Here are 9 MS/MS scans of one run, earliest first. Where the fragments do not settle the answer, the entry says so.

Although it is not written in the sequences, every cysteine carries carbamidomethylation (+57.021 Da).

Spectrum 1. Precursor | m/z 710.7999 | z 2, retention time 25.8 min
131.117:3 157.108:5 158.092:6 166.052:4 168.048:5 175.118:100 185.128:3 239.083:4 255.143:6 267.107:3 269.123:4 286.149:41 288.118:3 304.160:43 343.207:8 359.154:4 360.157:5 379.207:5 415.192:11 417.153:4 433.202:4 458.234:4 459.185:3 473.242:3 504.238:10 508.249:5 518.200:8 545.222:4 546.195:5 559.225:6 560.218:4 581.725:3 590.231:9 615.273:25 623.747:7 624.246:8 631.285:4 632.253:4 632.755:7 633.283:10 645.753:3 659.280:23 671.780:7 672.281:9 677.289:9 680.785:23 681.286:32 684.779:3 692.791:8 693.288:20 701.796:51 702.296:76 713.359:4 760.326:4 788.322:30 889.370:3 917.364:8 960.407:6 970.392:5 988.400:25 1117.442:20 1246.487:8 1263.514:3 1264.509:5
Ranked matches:
1) IQHELEEAEER and a calcium ion in place of two protons (+37.947 Da), position not fixed by the fragments: 45%
2) LQHELEEAEER with a calcium ion in place of two protons (+37.947 Da); the site is not settled: 45%
The sequence fits with Ile and with Leu.
Neutral mass: 1419.585 Da
Fragment matches (best match): y1 at 175.118 | y2 at 304.160 | y3 at 433.202 | y4 at 504.238 | y5 at 633.283 | y9^2 at 590.231 | b3 at 379.207 | b4 at 546.195 | b5 at 659.280 | b6 at 788.322 | b7 at 917.364 | b7^2 at 459.185 | b8 at 988.400 | b9 at 1117.442 | b9^2 at 559.225 | b10 at 1246.487 | b10^2 at 623.747 | y1-18 at 157.108 | y1-17 at 158.092 | y2-18 at 286.149 | y3-18 at 415.192 | y5-18 at 615.273 | y10-17^2 at 645.753 | b8-18 at 970.392 | a4 at 518.200 | a5 at 631.285 | a6 at 760.326 | a7 at 889.370 | a8 at 960.407 | precursor-18^2 at 701.796 | b10^2 M+1 at 624.246 | precursor-18^2 M+1 at 702.296

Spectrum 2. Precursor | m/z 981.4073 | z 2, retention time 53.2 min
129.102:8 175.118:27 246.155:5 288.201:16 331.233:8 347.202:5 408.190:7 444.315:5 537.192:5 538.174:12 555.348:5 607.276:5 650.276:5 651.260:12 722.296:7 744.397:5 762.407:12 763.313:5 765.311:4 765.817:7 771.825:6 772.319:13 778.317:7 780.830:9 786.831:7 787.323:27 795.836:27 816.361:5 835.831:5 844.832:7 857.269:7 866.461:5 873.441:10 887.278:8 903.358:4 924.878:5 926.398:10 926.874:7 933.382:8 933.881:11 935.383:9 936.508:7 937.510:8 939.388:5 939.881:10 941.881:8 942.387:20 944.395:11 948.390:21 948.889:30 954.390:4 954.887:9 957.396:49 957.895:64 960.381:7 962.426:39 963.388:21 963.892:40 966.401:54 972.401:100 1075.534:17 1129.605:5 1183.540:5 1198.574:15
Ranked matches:
1) NAADNFSEPSESSGAITAR with a calcium ion in place of two protons (+37.947 Da); the site is not settled: 40%
Neutral mass: 1960.800 Da
Fragment matches: y1 at 175.118 | y2 at 246.155 | y3 at 347.202 | y8 at 762.407 | y11 at 1075.534 | b8 at 887.278 | y8-18 at 744.397 | y9-18 at 873.441 | y16-17^2 at 844.832 | precursor-18^2 at 972.401

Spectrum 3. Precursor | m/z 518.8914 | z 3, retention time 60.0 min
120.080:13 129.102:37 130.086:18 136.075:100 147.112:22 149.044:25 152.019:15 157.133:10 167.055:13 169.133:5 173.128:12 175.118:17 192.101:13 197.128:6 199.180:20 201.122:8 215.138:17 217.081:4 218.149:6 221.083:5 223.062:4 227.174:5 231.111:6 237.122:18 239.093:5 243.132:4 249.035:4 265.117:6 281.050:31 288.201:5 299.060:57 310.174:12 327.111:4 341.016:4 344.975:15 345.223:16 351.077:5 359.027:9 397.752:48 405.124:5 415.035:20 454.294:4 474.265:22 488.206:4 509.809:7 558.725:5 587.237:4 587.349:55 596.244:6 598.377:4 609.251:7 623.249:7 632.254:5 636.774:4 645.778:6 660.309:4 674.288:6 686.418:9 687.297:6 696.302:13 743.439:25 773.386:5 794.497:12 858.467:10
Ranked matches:
1) YTVTDLQAGEEYK + a calcium ion in place of two protons (+37.947 Da) (site open): 55%
Neutral mass: 1553.652 Da
Fragment matches: y1 at 147.112 | y2 at 310.174 | y8^2 at 488.206 | y10^2 at 596.244 | y11^2 at 645.778 | y12^2 at 696.302 | b2 at 265.117 | y1-18 at 129.102 | y1-17 at 130.086 | y10-18^2 at 587.237 | y11-18^2 at 636.774 | y12-18^2 at 687.297 | a2 at 237.122 | immonium Y at 136.075

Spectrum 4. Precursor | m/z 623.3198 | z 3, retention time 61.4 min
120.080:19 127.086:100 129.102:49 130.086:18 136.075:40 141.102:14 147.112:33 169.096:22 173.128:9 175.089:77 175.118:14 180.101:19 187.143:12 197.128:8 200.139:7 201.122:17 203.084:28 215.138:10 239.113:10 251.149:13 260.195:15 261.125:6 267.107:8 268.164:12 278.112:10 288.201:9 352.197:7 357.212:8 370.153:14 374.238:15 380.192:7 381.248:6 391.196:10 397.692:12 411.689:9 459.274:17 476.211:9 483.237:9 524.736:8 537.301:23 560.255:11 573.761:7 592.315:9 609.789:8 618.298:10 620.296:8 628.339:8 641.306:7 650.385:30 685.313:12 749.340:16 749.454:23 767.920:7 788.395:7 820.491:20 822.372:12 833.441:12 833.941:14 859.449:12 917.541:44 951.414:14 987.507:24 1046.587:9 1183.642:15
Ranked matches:
1) AMMTHLHEPAVLYNLK: 99%
Elemental formula: C84H134N22O22S2 | Monoisotopic mass: 1866.9484 Da | Neutral mass: 1866.938 Da | Residues the ladder does not order: A1-M2, T4-L6
Fragment matches: y1 at 147.112 | y2 at 260.195 | y3 at 374.238 | y4 at 537.301 | y5 at 650.385 | y6 at 749.454 | y7 at 820.491 | y8 at 917.541 | y8^2 at 459.274 | y9 at 1046.587 | y10 at 1183.642 | y13^2 at 767.920 | y14^2 at 833.441 | b2 at 203.084 | b6 at 685.313 | b7 at 822.372 | b7^2 at 411.689 | b8 at 951.414 | b8^2 at 476.211 | b9^2 at 524.736 | b10^2 at 560.255 | b11^2 at 609.789 | y1-18 at 129.102 | y1-17 at 130.086 | y3-17 at 357.212 | a2 at 175.089 | int(PA-28) at 141.102 | int(PA) at 169.096 | int(TH) at 239.113 | int(HL) at 251.149 | int(HE) at 267.107 | int(PAV) at 268.164 | int(YN) at 278.112 | int(THL) at 352.197 | int(MTH) at 370.153 | int(LHE) at 380.192 | int(PAVL) at 381.248 | int(LYN) at 391.196 | int(MTHL) at 483.237 | immonium Y at 136.075 | y14^2 M+1 at 833.941

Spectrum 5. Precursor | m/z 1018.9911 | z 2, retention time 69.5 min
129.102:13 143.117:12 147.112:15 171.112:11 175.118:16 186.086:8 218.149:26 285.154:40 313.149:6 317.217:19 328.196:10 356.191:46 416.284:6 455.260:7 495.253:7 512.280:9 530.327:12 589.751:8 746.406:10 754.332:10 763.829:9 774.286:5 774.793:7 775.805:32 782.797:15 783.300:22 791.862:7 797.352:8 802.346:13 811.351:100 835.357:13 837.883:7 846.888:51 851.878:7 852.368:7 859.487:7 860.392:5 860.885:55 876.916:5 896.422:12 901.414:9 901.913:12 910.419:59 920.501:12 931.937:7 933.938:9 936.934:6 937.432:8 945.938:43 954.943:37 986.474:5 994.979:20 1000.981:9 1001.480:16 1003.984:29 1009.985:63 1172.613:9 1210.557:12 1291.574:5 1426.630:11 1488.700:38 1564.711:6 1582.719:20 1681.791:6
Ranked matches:
1) AVNAVGVSEPSEISENVVAK with a calcium ion in place of two protons (+37.947 Da) (unlocalised): 90%
Source protein: Titin (Ttn, A2ASS6) | Neutral mass: 2035.968 Da
Fragment matches: y1 at 147.112 | y2 at 218.149 | y3 at 317.217 | y4 at 416.284 | y5 at 530.327 | y7 at 746.406 | y8 at 859.487 | y11 at 1172.613 | y13 at 1426.630 | y15 at 1582.719 | y15^2 at 791.862 | y16 at 1681.791 | y17^2 at 876.916 | y18^2 at 933.938 | b2 at 171.112 | b3 at 285.154 | b4 at 356.191 | b5 at 455.260 | b6 at 512.280 | b13 at 1291.574 | y1-18 at 129.102 | y15-18 at 1564.711 | b6-17 at 495.253 | a2 at 143.117 | a4 at 328.196 | precursor-18^2 at 1009.985

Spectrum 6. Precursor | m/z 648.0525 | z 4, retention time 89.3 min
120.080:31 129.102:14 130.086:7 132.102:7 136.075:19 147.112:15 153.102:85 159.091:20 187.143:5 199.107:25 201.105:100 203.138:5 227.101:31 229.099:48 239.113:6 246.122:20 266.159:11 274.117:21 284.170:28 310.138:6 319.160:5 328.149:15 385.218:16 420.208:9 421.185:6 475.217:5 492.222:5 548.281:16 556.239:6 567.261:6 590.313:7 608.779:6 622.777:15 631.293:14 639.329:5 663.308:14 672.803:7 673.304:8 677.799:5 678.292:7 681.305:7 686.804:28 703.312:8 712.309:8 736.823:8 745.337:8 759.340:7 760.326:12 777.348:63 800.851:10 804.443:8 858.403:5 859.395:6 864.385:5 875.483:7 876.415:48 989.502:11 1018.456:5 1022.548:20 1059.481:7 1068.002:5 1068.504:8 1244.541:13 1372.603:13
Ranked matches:
1) PMPETFWFHNGQQIVNDYTHK: 99%
Elemental formula: C119H165N31O33S | Monoisotopic mass: 2588.1907 Da | Source protein: Titin (Ttn, A2ASS6) | Neutral mass: 2588.181 Da | Residues the ladder does not order: P1-M2, P3-E4, W7-Q12
Fragment matches: y1 at 147.112 | y2 at 284.170 | y3 at 385.218 | y4 at 548.281 | y5 at 663.308 | y6 at 777.348 | y7 at 876.415 | y8 at 989.502 | y17^2 at 1068.002 | b2 at 229.099 | b5 at 556.239 | b6 at 703.312 | b12^2 at 736.823 | b13^2 at 800.851 | y1-18 at 129.102 | y1-17 at 130.086 | y2-18 at 266.159 | y6-18 at 759.340 | y6-17 at 760.326 | y7-18 at 858.403 | y7-17 at 859.395 | y17-17^2 at 1059.481 | b8-18 at 1018.456 | a2 at 201.105 | int(PE-28) at 199.107 | int(PE) at 227.101 | int(TH) at 239.113 | int(PET-18) at 310.138 | int(PET) at 328.149 | int(PETF) at 475.217 | immonium F at 120.080 | immonium Y at 136.075 | immonium W at 159.091 | y17^2 M+1 at 1068.504

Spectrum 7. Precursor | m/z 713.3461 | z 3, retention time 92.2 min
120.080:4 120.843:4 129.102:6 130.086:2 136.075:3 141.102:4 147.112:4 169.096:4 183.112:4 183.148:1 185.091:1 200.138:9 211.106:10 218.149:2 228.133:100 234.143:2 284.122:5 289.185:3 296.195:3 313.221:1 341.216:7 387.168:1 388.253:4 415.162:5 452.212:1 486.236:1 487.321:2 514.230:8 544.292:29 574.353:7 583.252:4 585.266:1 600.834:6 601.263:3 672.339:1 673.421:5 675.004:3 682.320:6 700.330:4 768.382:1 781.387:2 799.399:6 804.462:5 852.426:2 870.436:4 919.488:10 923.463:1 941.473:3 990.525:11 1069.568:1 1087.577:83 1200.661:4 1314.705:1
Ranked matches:
1) DPFDKPSQPGELEILSISK + a calcium ion in place of two protons (+37.947 Da) (site open): 40%
Neutral mass: 2137.016 Da
Fragment matches: y1 at 147.112 | y2 at 234.143 | y14^2 at 768.382 | y18^3 at 675.004 | b6 at 700.330 | y1-18 at 129.102 | y1-17 at 130.086 | b5-18 at 585.266 | b6-18 at 682.320 | a2 at 185.091 | a6 at 672.339 | immonium F at 120.080

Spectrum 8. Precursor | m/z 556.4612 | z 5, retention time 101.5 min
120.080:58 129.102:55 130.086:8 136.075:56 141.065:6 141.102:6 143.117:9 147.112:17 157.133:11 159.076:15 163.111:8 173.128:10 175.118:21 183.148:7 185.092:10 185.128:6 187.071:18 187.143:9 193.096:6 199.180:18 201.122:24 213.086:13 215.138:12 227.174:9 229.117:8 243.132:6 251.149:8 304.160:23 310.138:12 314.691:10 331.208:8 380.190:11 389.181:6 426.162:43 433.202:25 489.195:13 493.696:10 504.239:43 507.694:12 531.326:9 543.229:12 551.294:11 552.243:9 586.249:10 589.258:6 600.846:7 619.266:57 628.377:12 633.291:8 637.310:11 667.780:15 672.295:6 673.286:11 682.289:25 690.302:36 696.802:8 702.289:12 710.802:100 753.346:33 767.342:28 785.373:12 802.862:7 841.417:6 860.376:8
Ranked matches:
1) DPFEPPDAPDKPIVEDVTSNSMLVK, carrying a calcium ion in place of two protons (+37.947 Da) at an undetermined site: 40%
Neutral mass: 2777.270 Da
Fragment matches: y1 at 147.112 | y14^2 at 785.373 | y17^3 at 637.310 | b2 at 213.086 | b4 at 489.195 | b5 at 586.249 | y1-18 at 129.102 | y1-17 at 130.086 | a2 at 185.092 | immonium F at 120.080

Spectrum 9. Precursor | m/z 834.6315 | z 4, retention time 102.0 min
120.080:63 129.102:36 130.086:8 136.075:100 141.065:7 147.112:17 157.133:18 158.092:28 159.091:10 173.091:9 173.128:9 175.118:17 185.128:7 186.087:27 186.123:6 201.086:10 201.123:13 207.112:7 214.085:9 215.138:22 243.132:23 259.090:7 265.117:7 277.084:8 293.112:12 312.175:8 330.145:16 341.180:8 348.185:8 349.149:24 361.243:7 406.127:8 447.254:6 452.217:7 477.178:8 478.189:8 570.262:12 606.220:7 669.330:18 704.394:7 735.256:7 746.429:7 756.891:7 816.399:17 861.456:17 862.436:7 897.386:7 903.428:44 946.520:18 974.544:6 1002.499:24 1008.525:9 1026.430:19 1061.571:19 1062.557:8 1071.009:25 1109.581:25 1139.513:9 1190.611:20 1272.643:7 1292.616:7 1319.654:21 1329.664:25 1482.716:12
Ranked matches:
1) EAFM[Oxidation]EEPMTIPDKPNSEEEIVSFVEEHR: 90%
Elemental formula: C144H219N35O52S2 | Monoisotopic mass: 3334.5010 Da | Source protein: Calsequestrin-1 (Casq1, O09165) | Neutral mass: 3334.497 Da | Residues the ladder does not order: E1-A2, F3-I10, P11-I20
Fragment matches: y1 at 175.118 | y2 at 312.175 | y4 at 570.262 | y5 at 669.330 | y6 at 816.399 | y7 at 903.428 | y7^2 at 452.217 | y8 at 1002.499 | y18^2 at 1071.009 | b2 at 201.086 | y1-17 at 158.092 | b3-18 at 330.145 | b4-18 at 477.178 | b5-18 at 606.220 | b6-18 at 735.256 | a2 at 173.091 | int(PDK) at 341.180 | int(M[Oxidation]EE) at 406.127 | immonium F at 120.080

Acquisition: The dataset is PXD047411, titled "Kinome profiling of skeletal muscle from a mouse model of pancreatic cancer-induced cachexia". The sample was obtained from Mus musculus. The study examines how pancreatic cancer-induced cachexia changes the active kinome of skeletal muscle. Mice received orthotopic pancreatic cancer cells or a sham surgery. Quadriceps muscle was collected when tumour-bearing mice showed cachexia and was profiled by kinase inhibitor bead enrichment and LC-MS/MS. Proteins were proteolysed with trypsin. The peptide ions were fragmented by HCD; the mass spectrometer was Q Exactive HF.